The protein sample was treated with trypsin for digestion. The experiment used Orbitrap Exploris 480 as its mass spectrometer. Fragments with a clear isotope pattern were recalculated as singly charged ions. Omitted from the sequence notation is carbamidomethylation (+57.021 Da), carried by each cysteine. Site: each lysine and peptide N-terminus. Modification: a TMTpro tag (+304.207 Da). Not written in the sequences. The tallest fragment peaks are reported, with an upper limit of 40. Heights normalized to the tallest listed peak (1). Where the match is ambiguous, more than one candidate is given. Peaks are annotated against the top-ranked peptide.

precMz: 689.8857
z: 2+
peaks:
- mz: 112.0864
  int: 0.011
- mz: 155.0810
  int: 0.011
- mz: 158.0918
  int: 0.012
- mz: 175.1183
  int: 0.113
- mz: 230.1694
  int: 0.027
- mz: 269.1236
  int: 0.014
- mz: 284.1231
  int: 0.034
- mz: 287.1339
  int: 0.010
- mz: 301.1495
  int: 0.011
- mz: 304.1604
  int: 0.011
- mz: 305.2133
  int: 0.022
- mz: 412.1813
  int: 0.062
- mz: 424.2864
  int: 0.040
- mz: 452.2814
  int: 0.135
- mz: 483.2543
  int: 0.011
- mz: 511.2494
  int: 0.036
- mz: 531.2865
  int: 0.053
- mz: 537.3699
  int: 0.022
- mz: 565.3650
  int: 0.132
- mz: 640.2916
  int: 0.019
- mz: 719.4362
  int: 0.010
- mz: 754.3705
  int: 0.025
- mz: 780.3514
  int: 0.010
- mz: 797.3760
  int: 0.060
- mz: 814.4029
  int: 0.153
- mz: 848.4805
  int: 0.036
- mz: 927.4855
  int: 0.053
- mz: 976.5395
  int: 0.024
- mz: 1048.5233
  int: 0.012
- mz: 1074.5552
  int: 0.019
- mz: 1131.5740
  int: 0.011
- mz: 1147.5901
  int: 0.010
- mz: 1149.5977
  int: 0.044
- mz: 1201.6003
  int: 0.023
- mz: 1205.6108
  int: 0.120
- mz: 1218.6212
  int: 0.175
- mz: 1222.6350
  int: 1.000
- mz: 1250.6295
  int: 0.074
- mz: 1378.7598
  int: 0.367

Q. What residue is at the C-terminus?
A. The residue is arginine (R).

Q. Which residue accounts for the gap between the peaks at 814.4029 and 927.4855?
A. The gap comes to 113.0826. The residue that fits is leucine or isoleucine (L/I), residue mass 113.0841.

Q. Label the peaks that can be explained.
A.
m/z 175.1183: y(1) +R
m/z 304.1604: y(2) +E
m/z 531.2865: y(4) +QV
m/z 814.4029: y(7) +PGE
m/z 927.4855: y(8) +I
m/z 452.2814: b(1) +F
m/z 565.3650: b(2) +I
m/z 719.4362: b(4) +PG
m/z 848.4805: b(5) +E
m/z 976.5395: b(6) +Q
m/z 158.0918: y(1)-NH3
m/z 287.1339: y(2)-NH3
m/z 797.3760: y(7)-NH3
m/z 424.2864: a(1)
m/z 537.3699: a(2)
m/z 1378.7598: prec
m/z 284.1231: int PGE
m/z 412.1813: int PGEQ
m/z 511.2494: int PGEQV
m/z 640.2916: int PGEQVE
m/z 112.0864: imm(R-NH3)
m/z 305.2133: tag ion

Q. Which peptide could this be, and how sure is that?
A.
1. FIPGEQVER	0.99

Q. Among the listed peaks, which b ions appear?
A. b1, b2, b4, b5 and b6.